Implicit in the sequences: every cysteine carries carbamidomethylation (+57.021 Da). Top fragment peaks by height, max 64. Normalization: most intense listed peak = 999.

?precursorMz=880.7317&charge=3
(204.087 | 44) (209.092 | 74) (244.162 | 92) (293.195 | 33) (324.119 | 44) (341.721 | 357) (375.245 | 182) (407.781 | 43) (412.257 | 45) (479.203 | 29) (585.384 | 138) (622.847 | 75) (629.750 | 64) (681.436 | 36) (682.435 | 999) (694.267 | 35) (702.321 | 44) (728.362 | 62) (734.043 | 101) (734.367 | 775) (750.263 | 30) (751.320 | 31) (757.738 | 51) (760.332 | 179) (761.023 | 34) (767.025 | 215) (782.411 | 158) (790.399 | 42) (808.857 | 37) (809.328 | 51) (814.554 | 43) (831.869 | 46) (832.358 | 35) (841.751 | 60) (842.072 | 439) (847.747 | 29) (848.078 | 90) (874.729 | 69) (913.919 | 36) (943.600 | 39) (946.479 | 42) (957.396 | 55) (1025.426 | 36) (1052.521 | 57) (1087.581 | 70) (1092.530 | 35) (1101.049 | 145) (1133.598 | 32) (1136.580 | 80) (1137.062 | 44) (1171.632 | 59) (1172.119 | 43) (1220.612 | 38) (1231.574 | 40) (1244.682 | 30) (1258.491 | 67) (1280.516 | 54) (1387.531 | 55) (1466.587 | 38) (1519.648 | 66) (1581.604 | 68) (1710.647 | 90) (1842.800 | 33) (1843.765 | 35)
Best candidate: EPDPPDDR[Label:13C(6)]DAS[Phospho]DGEDEK[Label:2H(4)]PPLPPR[Label:13C(6)]
Match probability: 0.90
Next best: none found
Mods: a heavy SILAC label on R8, phosphorylation on S11, a SILAC label on K17 and a heavy SILAC label on R23 | Elemental formula: C94[13C]12H159[2H]4N30O46P | Theoretical neutral mass: 2639.1729 Da | Cleavages seen: 7 of 22 | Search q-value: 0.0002 | From protein: Phosphatidylinositol 3,4,5-trisphosphate 5-phosphatase 2 (INPPL1, O15357) | Observed mass: 2639.173 Da
Peak identities: b2-H2O 209.092, y5^2+ 293.195, b3-H2O 324.119, y6^2+ 341.721, y3 375.245, y7^2+ 407.781, y5 585.384, y11^2+ 622.847, y6 682.435, internal-PPDDR[Label:13C(6)]D 702.321, y20^3+ 767.025, y7 814.554, prec-H3PO4^3+ 848.078, prec-H2O^3+ 874.729, y8 943.600, y17-H3PO4^2+ 946.479, b9-H2O 1025.426, y19-H3PO4^2+ 1052.521, y20-H3PO4^2+ 1101.049, y11 1244.682

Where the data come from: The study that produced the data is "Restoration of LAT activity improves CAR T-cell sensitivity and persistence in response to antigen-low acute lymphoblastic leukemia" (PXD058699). In terms of species, the sample is from Homo sapiens. The study asks why CD22BBz CAR T-cells respond poorly to antigen-low leukemia, using SILAC phosphoproteomics. CD22BBz CAR Jurkat cells were co-incubated for 15 minutes with NALM6 cells expressing wild-type or low CD22. Heavy and light CAR-Jurkat cells were mixed per replicate, with label-flip in two of four replicates. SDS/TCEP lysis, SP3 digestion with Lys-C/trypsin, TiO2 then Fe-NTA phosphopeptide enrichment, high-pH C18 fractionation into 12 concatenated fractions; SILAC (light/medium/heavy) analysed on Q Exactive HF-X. The sample: strain: Jurkat (CD22BBz CAR clone) co-incubated with NALM6; material: cells; time: 15 min co-incubation; extract: phosphopeptides (TiO2 and Fe-NTA enrichment); fraction: high pH fraction 6. Protein cleavage by trypsin. Tandem mass spectra were obtained on Q Exactive HF-X by means of HCD fragmentation.